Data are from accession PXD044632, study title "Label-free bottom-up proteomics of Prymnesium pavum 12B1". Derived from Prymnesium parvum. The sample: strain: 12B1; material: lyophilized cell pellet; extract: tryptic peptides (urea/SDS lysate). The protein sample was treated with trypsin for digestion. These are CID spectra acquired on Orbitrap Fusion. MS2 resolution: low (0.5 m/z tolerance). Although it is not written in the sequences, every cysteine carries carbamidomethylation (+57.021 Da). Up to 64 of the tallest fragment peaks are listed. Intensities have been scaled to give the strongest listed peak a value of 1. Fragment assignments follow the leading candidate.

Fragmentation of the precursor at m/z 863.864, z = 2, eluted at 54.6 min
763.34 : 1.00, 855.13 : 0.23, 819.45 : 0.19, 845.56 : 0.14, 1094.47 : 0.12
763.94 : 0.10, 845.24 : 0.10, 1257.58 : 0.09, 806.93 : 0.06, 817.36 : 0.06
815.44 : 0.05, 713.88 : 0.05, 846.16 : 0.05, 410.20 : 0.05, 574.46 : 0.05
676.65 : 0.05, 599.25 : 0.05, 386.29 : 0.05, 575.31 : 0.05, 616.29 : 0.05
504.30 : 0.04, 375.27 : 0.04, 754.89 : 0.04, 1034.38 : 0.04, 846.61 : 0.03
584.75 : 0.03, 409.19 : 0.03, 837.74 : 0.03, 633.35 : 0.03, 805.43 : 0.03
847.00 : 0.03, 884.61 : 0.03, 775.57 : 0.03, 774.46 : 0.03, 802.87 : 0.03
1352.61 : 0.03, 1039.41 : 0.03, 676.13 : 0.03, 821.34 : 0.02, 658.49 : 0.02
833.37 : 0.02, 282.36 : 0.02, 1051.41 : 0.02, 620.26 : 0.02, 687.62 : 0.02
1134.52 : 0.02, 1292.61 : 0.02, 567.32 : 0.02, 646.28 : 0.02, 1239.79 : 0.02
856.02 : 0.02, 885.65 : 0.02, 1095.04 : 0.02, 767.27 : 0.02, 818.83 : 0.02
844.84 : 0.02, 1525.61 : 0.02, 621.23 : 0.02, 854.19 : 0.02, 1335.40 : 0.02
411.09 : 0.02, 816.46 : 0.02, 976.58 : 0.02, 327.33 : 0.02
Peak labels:
| m/z | ion |
|---|---|
| 375.27 | y3 |
| 504.30 | y4 |
| 575.31 | y5 |
| 616.29 | b6-NH3 |
| 633.35 | b6 |
| 763.34 | y13^2 |
| 805.43 | y7 |
| 806.93 | y14^2 |
| 855.13 | precursor-H2O^2 |
| 1034.38 | b9-NH3 |
| 1051.41 | b9 |
| 1094.47 | y9 |
| 1134.52 | b10-H2O |
| 1257.58 | y10 |
| 1352.61 | b12 |
Call: NSPGNYCEETAESIR, 99%
Modified residues: only the fixed ones
Theoretical neutral mass: 1725.7264 Da
Backbone bonds with an ion: 9 of 14
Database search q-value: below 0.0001
Neutral mass: 1725.713 Da
Stretches of unproven order: P3-N5, C7-E8, S13-R15